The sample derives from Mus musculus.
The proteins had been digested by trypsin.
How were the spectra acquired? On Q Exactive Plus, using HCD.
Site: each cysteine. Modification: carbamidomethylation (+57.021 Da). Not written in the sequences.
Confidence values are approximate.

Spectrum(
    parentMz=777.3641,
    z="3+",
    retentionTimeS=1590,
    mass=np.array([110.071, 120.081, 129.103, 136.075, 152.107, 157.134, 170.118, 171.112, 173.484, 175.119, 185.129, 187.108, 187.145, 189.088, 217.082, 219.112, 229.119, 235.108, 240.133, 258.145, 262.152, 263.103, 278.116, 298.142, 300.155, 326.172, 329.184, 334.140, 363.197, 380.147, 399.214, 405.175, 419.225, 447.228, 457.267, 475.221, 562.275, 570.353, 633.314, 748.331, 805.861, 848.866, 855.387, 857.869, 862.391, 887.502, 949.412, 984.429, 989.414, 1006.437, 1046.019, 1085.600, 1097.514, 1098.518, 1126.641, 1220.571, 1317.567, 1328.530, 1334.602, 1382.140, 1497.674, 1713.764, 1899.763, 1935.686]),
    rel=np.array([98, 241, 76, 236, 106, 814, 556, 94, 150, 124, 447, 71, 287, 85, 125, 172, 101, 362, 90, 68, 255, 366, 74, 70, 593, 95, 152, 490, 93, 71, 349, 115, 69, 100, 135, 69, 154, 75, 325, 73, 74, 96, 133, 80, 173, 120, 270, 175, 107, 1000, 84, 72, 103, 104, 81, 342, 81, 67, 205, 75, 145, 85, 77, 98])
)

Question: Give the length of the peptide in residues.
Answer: Its length is 20 residues.

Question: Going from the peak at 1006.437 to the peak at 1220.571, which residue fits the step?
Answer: The difference is 214.134, which corresponds to lysine (K) with hydroxyisobutyrylation, residue mass 214.132.

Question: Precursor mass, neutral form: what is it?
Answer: 2329.070 Da [(m/z − 1.00728) × 3].

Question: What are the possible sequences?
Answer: ALDFAVSEYNK(hib)GSNDAYHSR (fairly confident)

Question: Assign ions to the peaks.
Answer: 175.119: y1 | 262.152: y2 | 399.214: y3 | 562.275: y4 | 633.314: y5 | 748.331: y6 | 862.391: y7 | 949.412: y8 | 1006.437: y9 | 1220.571: y10 | 1334.602: y11 | 1497.674: y12 | 1713.764: y14 | 185.129: b2 | 300.155: b3 | 447.228: b4 | 989.414: y9-NH3 | 1317.567: y11-NH3 | 848.866: y14-NH3++ | 157.134: a2 | 171.112: internal-AV | 187.108: internal-VS | 189.088: internal-SE-CO | 217.082: internal-SE | 219.112: internal-FA | 229.119: internal-LD | 235.108: internal-AY | 240.133: internal-AVS-H2O | 258.145: internal-AVS | 263.103: internal-DF | 278.116: internal-YN | 329.184: internal-NK(hib) | 334.140: internal-DFA | 380.147: internal-SEY | 110.071: imm(H) | 120.081: imm(F) | 136.075: imm(Y)

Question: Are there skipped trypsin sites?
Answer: No.

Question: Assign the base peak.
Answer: The identity of the m/z 1006.437 peak is y9: the last 9 residues (GSNDAYHSR), charge 1+.

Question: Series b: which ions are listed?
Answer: b2, b3 and b4.